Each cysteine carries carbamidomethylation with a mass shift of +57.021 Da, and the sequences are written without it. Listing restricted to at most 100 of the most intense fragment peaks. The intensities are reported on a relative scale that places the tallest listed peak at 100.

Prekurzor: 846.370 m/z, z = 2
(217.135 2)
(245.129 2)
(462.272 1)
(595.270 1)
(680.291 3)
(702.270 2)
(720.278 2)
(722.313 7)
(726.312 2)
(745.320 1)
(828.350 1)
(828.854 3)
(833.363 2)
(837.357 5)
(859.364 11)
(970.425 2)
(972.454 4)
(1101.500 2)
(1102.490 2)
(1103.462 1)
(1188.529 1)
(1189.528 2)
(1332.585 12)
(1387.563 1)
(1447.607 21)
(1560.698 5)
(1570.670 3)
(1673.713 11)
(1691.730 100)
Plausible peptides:
- MIDGSSEIHCQETGK, high
Calculated mass: 1690.7291 Da
Intensity explained: 86%
Bond coverage: 9 of 14
Protein match: Complement factor H-like (LOC113064972, A0A6P6M6D8)
Protein positions: 178-192
Measured neutral mass: 1690.725 Da
What each peak is: 217.135 a2, 245.129 b2, 702.270 b7-H2O, 720.278 b7, 722.313 y6, 833.363 b8, 837.357 precursor-H2O^2, 859.364 y7, 970.425 b9, 972.454 y8, 1101.500 y9, 1188.529 y10, 1189.528 y10 13C, 1332.585 y12, 1387.563 b12, 1447.607 y13, 1560.698 y14, 1691.730 precursor

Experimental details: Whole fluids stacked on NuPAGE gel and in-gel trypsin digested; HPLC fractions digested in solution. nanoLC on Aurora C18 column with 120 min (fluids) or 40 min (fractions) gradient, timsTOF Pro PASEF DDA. Peptides were generated by digestion with trypsin. MS used: timsTOF Pro.